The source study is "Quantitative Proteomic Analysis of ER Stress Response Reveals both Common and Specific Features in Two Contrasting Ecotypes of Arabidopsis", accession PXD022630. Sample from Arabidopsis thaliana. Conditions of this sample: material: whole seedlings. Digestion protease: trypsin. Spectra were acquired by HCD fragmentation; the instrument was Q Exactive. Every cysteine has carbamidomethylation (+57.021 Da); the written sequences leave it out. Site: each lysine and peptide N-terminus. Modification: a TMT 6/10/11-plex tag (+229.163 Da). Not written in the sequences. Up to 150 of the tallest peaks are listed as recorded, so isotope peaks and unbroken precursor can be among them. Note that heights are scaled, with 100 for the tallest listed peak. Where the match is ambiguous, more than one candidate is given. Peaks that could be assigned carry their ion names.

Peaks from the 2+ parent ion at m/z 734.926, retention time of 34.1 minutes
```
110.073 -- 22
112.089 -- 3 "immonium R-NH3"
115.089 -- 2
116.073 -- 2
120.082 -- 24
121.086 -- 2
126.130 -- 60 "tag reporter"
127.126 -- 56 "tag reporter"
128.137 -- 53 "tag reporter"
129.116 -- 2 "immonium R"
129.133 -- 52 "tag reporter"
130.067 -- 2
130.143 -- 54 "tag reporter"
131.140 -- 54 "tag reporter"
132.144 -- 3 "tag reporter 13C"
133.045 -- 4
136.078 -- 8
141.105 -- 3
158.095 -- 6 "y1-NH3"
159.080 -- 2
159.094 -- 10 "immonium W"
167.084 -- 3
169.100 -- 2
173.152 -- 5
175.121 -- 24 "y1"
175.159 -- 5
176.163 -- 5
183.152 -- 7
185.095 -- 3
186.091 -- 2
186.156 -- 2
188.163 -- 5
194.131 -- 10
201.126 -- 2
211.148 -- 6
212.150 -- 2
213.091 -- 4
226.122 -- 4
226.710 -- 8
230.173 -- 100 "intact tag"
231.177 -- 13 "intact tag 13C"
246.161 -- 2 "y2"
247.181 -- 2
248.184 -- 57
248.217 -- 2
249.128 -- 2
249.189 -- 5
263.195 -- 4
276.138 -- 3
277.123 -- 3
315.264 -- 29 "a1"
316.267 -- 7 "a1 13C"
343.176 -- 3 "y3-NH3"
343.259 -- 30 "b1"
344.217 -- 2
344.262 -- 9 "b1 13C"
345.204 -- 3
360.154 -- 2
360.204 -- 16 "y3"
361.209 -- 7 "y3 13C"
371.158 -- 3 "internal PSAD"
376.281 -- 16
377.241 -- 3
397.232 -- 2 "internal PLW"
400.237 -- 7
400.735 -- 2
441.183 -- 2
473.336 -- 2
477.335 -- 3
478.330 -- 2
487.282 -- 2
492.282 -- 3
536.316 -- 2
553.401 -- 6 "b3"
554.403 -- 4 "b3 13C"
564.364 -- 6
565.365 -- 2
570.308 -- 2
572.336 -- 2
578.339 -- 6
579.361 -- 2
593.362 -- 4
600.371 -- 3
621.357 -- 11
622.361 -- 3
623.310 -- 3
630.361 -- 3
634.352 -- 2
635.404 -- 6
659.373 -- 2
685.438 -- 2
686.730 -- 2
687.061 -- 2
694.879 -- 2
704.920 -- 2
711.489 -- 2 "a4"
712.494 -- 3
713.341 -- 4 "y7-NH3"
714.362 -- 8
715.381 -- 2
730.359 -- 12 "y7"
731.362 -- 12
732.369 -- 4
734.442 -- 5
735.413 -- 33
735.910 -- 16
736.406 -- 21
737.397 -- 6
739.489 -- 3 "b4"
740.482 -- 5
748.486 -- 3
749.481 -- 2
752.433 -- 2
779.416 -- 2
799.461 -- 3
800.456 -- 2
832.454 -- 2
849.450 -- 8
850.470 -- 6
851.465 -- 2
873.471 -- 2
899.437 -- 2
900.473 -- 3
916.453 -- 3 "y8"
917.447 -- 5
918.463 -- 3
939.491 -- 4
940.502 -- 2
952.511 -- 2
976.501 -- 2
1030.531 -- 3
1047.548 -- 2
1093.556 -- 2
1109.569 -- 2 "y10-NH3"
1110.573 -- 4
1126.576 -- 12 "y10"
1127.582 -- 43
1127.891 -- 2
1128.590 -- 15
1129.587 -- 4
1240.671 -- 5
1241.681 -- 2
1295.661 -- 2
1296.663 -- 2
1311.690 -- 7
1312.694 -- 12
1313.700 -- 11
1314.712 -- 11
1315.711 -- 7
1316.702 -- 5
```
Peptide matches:
1) LPLWPSADNAR (0.99)
Mods: only the fixed ones
Molecular formula: C64[13C]4H106N17[15N]O18
Monoisotopic mass: 1467.8037 Da
Share of listed intensity explained: 50%
Backbone bonds with an ion: 6 of 10
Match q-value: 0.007